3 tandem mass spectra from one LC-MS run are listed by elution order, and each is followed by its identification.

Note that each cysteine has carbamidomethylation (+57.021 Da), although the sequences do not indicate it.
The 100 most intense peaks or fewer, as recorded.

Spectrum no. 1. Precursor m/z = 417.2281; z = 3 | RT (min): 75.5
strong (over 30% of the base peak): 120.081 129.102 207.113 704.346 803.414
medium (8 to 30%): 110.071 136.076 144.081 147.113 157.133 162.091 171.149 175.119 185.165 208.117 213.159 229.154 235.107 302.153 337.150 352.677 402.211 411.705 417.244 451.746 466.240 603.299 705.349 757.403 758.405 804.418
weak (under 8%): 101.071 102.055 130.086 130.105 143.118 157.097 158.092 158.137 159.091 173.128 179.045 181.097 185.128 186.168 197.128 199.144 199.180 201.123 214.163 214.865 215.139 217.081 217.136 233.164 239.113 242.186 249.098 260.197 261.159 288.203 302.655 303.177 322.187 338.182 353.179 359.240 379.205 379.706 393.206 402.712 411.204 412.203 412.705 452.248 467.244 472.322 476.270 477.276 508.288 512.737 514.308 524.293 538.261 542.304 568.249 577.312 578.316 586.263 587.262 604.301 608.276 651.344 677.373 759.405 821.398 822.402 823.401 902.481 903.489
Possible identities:
1. SFIVVTHYQR, confident
Error: +0.8 ppm
Bond coverage: 8 of 9
Fragment ions: 101.071 (imm Q) | 110.071 (imm H) | 120.081 (imm F) | 136.076 (imm Y) | 158.092 (y1-NH3) | 171.149 (internal VV-CO) | 173.128 (internal VT-CO) | 175.119 (y1) | 185.165 (internal IV-CO) | 186.168 (internal IV-CO iso1) | 199.144 (internal VV) | 201.123 (internal VT) | 207.113 (a2) | 208.117 (a2 iso1) | 213.159 (internal IV) | 214.163 (internal IV iso1) | 233.164 (internal FI-CO) | 235.107 (b2) | 239.113 (internal TH) | 261.159 (internal FI) | 302.153 (y4^2+) | 302.655 (y4^2+ iso1) | 303.177 (y2) | 338.182 (internal VTH) | 352.677 (y5^2+) | 353.179 (y5^2+ iso1) | 393.206 (y6-H2O^2+) | 402.211 (y6^2+) | 402.712 (y6^2+ iso1) | 451.746 (y7^2+) | 452.248 (y7^2+ iso1) | 466.240 (y3) | 467.244 (y3 iso1) | 508.288 (y8^2+) | 603.299 (y4) | 604.301 (y4 iso1) | 704.346 (y5) | 705.349 (y5 iso1) | 803.414 (y6) | 804.418 (y6 iso1) | 902.481 (y7) | 903.489 (y7 iso1)

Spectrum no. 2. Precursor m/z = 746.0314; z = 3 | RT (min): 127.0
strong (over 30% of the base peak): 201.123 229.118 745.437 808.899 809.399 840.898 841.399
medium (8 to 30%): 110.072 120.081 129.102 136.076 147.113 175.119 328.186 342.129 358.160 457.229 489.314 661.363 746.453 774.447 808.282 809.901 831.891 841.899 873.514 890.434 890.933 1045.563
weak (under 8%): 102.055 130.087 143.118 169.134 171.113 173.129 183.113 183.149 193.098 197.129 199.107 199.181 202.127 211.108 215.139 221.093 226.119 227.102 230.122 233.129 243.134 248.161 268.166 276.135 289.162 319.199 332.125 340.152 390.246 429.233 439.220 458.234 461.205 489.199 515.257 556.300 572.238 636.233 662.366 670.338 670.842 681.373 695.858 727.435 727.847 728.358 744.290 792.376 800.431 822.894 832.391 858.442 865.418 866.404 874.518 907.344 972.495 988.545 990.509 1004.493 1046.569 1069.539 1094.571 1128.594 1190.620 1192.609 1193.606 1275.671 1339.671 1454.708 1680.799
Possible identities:
1. VEVEVPEDYMGDVIGDVSKR, confident
Error: -0.2 ppm
Bond coverage: 15 of 19
Fragment ions: 102.055 (imm E) | 136.076 (imm Y) | 143.118 (internal IG-CO) | 169.134 (internal VP-CO) | 171.113 (internal IG) | 175.119 (y1) | 197.129 (internal VP) | 199.107 (internal PE-CO) | 201.123 (a2) | 202.127 (a2 iso1) | 211.108 (b2-H2O) | 227.102 (internal PE) | 229.118 (b2) | 230.122 (b2 iso1) | 328.186 (b3) | 340.152 (internal EVE-H2O) | 342.129 (internal PED) | 358.160 (internal EVE) | 390.246 (y3) | 429.233 (a4) | 439.220 (b4-H2O) | 457.229 (b4) | 458.234 (b4 iso1) | 489.314 (y4) | 556.300 (b5) | 636.233 (internal PEDYM) | 661.363 (y6) | 662.366 (y6 iso1) | 670.338 (y12^2+) | 670.842 (y12^2+ iso1) | 727.847 (y13^2+) | 774.447 (y7) | 792.376 (y14^2+) | 831.891 (y15-H2O^2+) | 832.391 (y15-H2O^2+ iso1) | 840.898 (y15^2+) | 841.399 (y15^2+ iso1) | 841.899 (y15^2+ iso2) | 873.514 (y8) | 874.518 (y8 iso1) | 890.434 (y16^2+) | 890.933 (y16^2+ iso1) | 988.545 (y9) | 1004.493 (y18^2+) | 1045.563 (y10) | 1046.569 (y10 iso1) | 1339.671 (y12) | 1454.708 (y13) | 1680.799 (y15)

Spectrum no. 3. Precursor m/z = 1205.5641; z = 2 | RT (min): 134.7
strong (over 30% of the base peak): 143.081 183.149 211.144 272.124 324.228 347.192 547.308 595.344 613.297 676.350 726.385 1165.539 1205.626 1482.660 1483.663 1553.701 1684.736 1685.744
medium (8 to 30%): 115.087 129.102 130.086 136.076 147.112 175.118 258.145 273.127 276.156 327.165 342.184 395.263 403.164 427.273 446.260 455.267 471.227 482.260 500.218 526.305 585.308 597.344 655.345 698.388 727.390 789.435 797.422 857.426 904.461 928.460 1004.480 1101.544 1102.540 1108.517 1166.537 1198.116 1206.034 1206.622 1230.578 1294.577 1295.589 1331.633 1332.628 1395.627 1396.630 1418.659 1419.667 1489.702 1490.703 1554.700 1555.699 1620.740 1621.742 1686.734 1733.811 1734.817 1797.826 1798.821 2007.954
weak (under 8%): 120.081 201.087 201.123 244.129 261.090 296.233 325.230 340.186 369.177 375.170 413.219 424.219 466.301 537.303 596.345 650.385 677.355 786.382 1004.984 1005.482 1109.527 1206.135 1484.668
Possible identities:
1. AAEMPIIMASTEGGM[Oxidation]DIETVAEK, confident
Error: +1.0 ppm
Bond coverage: 20 of 22
Fragment ions: 115.087 (a2) | 129.102 (y1-H2O) | 130.086 (y1-NH3) | 143.081 (b2) | 147.112 (y1) | 183.149 (internal PI-CO) | 201.087 (internal AE) | 201.123 (internal TV) | 211.144 (internal PI) | 244.129 (a3) | 258.145 (y2-H2O) | 261.090 (internal EM) | 272.124 (b3) | 273.127 (b3 iso1) | 276.156 (y2) | 324.228 (internal PII) | 325.230 (internal PII iso1) | 342.184 (internal MPI) | 347.192 (y3) | 375.170 (a4) | 403.164 (b4) | 446.260 (y4) | 455.267 (internal MPII) | 471.227 (internal EMPI) | 500.218 (b5) | 526.305 (internal PIIMA) | 547.308 (y5) | 585.308 (a6) | 613.297 (b6) | 676.350 (y6) | 677.355 (y6 iso1) | 698.388 (a7) | 726.385 (b7) | 727.390 (b7 iso1) | 789.435 (y7) | 857.426 (b8) | 904.461 (y8) | 928.460 (b9) | 1004.480 (y19^2+) | 1004.984 (y19^2+ iso1) | 1005.482 (y19^2+ iso2) | 1101.544 (y11-CH4SO) | 1102.540 (y11-CH4SO iso1) | 1108.517 (y10) | 1109.527 (y10 iso1) | 1165.539 (y11) | 1166.537 (y11 iso1) | 1230.578 (y12-CH4SO) | 1294.577 (y12) | 1295.589 (y12 iso1) | 1331.633 (y13-CH4SO) | 1332.628 (y13-CH4SO iso1) | 1395.627 (y13) | 1396.630 (y13 iso1) | 1418.659 (y14-CH4SO) | 1419.667 (y14-CH4SO iso1) | 1482.660 (y14) | 1483.663 (y14 iso1) | 1484.668 (y14 iso2) | 1489.702 (y15-CH4SO) | 1490.703 (y15-CH4SO iso1) | 1553.701 (y15) | 1554.700 (y15 iso1) | 1555.699 (y15 iso2) | 1620.740 (y16-CH4SO) | 1621.742 (y16-CH4SO iso1) | 1684.736 (y16) | 1685.744 (y16 iso1) | 1686.734 (y16 iso2) | 1797.826 (y17) | 1798.821 (y17 iso1) | 2007.954 (y19)

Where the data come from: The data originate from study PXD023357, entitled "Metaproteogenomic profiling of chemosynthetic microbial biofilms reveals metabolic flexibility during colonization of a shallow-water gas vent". Metaproteogenomic study of filamentous chemosynthetic microbial biofilms at a shallow-water CO2/H2S gas vent, comparing a young biofilm (grown 4 days on glass slides) with an established filament community on rocks. One sample of each stage was analysed by label-free metaproteomics, with metagenomes used for protein identification. Conditions of this sample: organism: microbial mat metagenome (Epsilon- and Gammaproteobacteria); material: filamentous microbial biofilm; setting: shallow-water marine gas vent, about 3 m depth; extract: total protein, Laemmli buffer and urea, in-gel trypsin digest; method: label-free nanoLC-MS/MS, C18, Q Exactive HF, data-dependent acquisition. Protease: trypsin.